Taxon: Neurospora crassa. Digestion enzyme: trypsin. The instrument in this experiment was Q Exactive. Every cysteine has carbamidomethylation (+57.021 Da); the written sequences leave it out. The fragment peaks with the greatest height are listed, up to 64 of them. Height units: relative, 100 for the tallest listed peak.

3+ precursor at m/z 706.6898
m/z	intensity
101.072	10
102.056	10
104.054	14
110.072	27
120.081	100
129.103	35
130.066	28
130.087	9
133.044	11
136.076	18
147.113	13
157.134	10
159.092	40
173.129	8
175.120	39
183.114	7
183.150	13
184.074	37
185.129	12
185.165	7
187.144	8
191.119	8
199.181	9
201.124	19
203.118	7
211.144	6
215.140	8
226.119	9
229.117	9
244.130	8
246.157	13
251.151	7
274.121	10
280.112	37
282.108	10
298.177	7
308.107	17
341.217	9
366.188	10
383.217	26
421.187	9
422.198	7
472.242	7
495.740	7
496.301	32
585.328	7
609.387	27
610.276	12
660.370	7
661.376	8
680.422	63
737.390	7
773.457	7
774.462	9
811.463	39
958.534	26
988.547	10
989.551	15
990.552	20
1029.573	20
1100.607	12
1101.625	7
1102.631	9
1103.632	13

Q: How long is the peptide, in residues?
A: Residue count: 18.

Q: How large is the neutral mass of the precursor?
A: Multiplying (m/z − 1.00728) by 3 gives a neutral mass of 2117.048 Da.

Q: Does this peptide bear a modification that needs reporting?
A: No, none.

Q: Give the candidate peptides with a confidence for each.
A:
1. IDDKLCSWAAFMALLHAR 99%

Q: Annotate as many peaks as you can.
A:
| m/z | ion |
|---|---|
| 175.12 | y1 |
| 246.16 | y2 |
| 383.22 | y3 |
| 496.30 | y4 |
| 609.39 | y5 |
| 680.42 | y6 |
| 811.46 | y7 |
| 958.53 | y8 |
| 1029.57 | y9 |
| 1100.61 | y10 |
| 229.12 | b2 |
| 472.24 | b4 |
| 585.33 | b5 |
| 366.19 | y3-NH3 |
| 201.12 | a2 |
| 157.13 | AL-CO internal |
| 185.13 | AL internal |
| 244.13 | DK internal |
| 251.15 | LH internal |
| 274.12 | LC internal |
| 104.05 | Imm-M |
| 110.07 | Imm-H |
| 120.08 | Imm-F |
| 133.04 | Imm-C(cam) |
| 159.09 | Imm-W |

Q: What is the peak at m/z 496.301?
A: For m/z 496.301, the assignment is y4: the last 4 residues (LHAR), charge 1+.